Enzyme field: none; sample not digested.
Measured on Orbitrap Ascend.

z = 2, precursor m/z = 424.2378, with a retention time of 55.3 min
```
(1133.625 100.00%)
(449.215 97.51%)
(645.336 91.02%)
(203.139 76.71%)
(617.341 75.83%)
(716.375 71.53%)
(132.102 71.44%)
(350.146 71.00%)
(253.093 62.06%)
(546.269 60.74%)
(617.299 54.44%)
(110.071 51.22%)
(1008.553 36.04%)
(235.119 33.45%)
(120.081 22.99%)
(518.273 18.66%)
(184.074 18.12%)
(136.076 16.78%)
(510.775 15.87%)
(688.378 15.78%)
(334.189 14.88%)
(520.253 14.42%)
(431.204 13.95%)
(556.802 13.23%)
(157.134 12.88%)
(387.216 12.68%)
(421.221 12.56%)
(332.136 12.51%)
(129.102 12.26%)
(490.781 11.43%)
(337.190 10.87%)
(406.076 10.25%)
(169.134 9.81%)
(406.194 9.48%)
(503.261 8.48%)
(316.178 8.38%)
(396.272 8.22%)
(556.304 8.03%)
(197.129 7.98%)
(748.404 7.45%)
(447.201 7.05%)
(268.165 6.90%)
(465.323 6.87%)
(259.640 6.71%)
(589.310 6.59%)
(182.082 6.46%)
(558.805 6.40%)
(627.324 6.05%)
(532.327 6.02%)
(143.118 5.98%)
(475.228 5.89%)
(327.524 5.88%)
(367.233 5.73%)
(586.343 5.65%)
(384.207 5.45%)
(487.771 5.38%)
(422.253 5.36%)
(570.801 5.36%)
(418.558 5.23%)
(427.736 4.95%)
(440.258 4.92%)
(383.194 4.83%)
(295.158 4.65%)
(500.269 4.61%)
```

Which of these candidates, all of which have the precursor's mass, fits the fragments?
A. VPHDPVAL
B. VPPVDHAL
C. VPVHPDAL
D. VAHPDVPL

Choose A, VPHDPVAL.

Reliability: 0.99
Fragment ions: 110.071 [immonium H]; 132.102 [y1]; 169.134 [a2]; 197.129 [b2]; 203.139 [y2]; 235.119 [int PH]; 253.093 [int HD]; 268.165 [int PVA]; 316.178 [b3-18]; 334.189 [b3]; 350.146 [int PHD]; 383.194 [int DPVA]; 421.221 [a4]; 431.204 [b4-18]; 447.201 [int PHDP]; 449.215 [b4]; 518.273 [a5]; 546.269 [b5]; 617.341 [a6]; 627.324 [b6-18]; 645.336 [b6]; 688.378 [a7]; 716.375 [b7]; 748.404 [y7]